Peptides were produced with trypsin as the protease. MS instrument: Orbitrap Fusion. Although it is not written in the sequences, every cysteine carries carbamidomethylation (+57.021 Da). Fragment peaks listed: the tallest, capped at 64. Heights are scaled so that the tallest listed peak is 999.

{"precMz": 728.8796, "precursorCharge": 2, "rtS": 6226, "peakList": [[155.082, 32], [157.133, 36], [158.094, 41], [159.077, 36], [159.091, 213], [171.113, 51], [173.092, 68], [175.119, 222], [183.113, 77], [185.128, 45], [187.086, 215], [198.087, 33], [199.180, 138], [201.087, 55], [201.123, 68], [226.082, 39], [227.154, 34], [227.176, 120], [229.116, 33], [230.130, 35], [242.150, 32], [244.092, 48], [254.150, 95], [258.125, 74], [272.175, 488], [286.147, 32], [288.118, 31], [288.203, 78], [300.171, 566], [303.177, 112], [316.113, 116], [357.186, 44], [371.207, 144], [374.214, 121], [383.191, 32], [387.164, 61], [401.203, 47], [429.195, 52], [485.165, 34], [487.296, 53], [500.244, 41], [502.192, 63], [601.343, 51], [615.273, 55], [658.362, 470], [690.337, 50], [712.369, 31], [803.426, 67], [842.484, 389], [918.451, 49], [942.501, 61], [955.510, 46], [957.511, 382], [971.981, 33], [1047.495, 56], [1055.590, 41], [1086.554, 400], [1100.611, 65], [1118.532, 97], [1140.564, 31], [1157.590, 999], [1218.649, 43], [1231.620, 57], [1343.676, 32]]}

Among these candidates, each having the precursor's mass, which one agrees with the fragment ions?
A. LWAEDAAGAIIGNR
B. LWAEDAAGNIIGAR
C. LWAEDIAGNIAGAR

C.

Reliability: 99%
Marked peaks: y1 = 175.12 | y3 = 303.18 | y4 = 374.21 | y5 = 487.30 | y6 = 601.34 | y7 = 658.36 | y9 = 842.48 | y10 = 957.51 | y11 = 1086.55 | y12 = 1157.59 | y13 = 1343.68 | b2 = 300.17 | b3 = 371.21 | b5 = 615.27 | y1-NH3 = 158.09 | y4-NH3 = 357.19 | y8-NH3 = 712.37 | y12-NH3 = 1140.56 | a2 = 272.18 | IA-CO internal = 157.13 | AE-CO internal = 173.09 | IA internal = 185.13 | AE internal = 201.09 | DI-CO internal = 201.12 | DI internal = 229.12 | WA-CO internal = 230.13 | IAG internal = 242.15 | WA internal = 258.13 | AED internal = 316.11 | WAE internal = 387.16 | AEDI internal = 429.20 | WAED internal = 502.19 | W immonium = 159.09